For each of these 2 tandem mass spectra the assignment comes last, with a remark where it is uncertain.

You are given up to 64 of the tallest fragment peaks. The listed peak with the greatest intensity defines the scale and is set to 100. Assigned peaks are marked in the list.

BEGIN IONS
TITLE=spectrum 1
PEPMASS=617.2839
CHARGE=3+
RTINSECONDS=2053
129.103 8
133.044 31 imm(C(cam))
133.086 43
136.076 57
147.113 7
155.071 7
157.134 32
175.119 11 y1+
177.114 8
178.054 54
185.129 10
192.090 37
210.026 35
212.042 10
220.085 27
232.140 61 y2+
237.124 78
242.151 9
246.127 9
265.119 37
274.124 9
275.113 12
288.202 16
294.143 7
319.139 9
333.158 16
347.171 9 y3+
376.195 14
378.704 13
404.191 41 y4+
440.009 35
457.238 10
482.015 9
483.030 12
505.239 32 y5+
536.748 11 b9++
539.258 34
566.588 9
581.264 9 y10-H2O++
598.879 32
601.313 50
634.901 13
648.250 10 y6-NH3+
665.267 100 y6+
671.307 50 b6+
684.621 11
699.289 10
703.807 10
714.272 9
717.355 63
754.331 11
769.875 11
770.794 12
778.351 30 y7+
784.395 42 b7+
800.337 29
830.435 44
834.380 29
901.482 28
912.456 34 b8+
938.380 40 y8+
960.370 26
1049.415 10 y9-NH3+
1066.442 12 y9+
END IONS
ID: DNRGN[Deamidated]LLQC[Carbamidomethyl]IC[Carbamidomethyl]TGN[Deamidated]GR
Confidence in the match: 50%
Alternatives: DN[Deamidated]RGNLLQC[Carbamidomethyl]IC[Carbamidomethyl]TGN[Deamidated]GR, probability 45%
Source protein: Fibronectin (FN1, P02751)

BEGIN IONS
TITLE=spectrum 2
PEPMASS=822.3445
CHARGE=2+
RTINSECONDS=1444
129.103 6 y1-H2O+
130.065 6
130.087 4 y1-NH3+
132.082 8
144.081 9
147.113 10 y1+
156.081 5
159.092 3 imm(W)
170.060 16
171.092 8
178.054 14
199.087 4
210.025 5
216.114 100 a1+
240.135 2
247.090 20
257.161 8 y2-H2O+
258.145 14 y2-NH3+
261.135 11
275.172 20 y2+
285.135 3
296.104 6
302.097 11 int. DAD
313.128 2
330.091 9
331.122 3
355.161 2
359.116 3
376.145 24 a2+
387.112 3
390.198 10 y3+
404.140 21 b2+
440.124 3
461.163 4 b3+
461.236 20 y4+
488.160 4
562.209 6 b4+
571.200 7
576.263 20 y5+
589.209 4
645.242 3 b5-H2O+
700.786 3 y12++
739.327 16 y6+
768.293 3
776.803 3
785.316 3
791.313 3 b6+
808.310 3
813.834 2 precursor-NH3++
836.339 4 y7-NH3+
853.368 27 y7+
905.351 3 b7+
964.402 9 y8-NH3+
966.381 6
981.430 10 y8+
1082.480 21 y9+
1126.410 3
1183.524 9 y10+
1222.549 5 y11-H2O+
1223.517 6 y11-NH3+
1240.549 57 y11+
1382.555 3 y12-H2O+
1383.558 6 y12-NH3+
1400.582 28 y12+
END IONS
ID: [Carbamidomethyl]-WC[Carbamidomethyl]GTTQNYDADQK
Confidence in the match: 30%

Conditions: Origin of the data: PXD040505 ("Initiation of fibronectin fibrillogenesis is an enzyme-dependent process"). The sample material stems from Homo sapiens. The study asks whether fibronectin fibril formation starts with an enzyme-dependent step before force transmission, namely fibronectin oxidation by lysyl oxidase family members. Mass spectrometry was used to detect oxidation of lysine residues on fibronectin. The protein sample was treated with trypsin for digestion. MS2 fragmentation method: HCD.